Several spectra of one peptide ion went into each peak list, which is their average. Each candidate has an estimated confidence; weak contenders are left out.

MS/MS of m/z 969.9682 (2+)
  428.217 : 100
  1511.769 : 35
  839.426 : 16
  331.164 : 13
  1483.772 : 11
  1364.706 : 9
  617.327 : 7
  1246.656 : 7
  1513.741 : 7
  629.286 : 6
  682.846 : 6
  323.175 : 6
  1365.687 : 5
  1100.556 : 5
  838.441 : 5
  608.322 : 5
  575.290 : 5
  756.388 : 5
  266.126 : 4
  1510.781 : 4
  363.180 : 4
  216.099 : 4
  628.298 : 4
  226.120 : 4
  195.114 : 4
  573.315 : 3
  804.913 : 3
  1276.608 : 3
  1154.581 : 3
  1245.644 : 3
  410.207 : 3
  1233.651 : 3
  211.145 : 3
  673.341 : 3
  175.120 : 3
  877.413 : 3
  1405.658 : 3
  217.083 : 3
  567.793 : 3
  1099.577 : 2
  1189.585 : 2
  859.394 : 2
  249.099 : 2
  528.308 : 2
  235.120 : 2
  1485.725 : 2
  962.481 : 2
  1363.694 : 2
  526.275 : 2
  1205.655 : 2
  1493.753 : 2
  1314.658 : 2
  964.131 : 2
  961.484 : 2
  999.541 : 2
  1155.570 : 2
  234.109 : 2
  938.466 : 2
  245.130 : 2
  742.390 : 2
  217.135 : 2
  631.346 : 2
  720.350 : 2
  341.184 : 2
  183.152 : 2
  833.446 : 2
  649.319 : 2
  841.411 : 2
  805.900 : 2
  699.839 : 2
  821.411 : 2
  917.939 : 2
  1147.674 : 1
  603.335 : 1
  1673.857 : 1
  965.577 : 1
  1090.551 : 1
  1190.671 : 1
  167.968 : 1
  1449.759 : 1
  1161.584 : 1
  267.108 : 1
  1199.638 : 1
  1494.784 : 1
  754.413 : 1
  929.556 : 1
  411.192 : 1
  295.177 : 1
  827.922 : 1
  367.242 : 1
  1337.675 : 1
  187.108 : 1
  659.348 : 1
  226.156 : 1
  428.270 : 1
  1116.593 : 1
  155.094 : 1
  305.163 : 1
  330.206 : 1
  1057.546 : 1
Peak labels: y(6)+ = 649.32, y(7)+ +A = 720.35, y(8)+ +L = 833.45, y(9)+ +E = 962.48, y(10)+ +Q = 1090.55, y(11)+ +A = 1161.58, y(12)+ +D = 1276.61, y(13)+ +E = 1405.66, b(2)+ +VS = 187.11, precursor-NH3++ = 961.48
Assignment: VSFSLEDAQELAGSDDKK (90%)
PTMs: none
Formula: C82H131N21O33
Monoisotopic mass: 1937.9218 Da
Intensity explained: 5%
Bond coverage: 9 of 17
Protein: Putative lipoprotein AcfD homolog (yghJ, P0CK95)
Residues: 151-168
Protein's organism: Escherichia coli

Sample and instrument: Material from Escherichia coli was analysed. These are HCD spectra.